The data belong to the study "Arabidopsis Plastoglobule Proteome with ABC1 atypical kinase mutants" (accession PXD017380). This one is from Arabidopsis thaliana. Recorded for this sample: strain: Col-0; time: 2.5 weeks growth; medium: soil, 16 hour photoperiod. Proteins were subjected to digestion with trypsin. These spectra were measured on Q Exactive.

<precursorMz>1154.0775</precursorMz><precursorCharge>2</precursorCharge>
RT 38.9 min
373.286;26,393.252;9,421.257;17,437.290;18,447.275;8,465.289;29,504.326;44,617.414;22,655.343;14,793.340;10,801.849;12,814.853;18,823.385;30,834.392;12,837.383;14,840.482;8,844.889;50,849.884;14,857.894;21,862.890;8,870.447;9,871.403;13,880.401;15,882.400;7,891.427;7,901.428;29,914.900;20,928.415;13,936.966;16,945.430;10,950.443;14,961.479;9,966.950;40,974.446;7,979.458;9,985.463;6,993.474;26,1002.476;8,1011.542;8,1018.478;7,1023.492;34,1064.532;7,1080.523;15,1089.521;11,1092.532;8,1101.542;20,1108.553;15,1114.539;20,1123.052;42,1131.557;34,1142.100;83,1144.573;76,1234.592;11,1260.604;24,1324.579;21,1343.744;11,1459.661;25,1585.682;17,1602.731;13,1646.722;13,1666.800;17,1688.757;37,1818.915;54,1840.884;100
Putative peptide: IITHPNFNGNTLDNDIMLIK and an aluminium ion in place of three protons (+23.958 Da), position not fixed by the fragments 0.40; alternatively other 0.60
Observed mass: 2306.140 Da
Peak annotations: 504.326: y4 | 465.289: b4 | 373.286: y3 | 617.414: y5 | 437.290: a4 | 870.447: y7 | 447.275: b4-H2O